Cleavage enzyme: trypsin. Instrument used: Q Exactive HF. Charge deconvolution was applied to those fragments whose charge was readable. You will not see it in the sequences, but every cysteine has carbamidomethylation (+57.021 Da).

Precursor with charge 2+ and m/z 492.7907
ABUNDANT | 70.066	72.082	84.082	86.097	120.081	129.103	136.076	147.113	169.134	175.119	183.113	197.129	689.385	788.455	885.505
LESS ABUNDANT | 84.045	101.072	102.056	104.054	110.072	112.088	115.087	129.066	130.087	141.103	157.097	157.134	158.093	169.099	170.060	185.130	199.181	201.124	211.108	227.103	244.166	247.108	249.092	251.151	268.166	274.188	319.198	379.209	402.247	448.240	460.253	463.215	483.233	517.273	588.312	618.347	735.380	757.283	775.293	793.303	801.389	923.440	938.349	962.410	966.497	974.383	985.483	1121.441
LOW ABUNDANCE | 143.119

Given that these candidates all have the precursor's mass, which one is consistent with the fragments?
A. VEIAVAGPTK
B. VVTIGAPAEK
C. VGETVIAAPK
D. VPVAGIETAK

VPVAGIETAK, labeled D. Counting the matched b and y ions gives 2 for A, 2 for B, 4 for C and 8 for D.

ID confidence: 99%
Annotation: {"Imm-P": 70.07, "Imm-V": 72.08, "Imm-E-H2O": 84.05, "Imm-K-NH3": 84.08, "Imm-L/I": 86.10, "int(AG-CO)": 101.07, "Imm-E": 102.06, "int(AG)": 129.07, "y1-H2O": 129.10, "y1-NH3": 130.09, "y1": 147.11, "a2": 169.13, "b2": 197.13, "y2-NH3": 201.12, "int(PVA)": 268.17, "y3": 319.20, "y4": 448.24, "y6": 618.35, "y7": 689.39, "y8": 788.46, "y9": 885.51}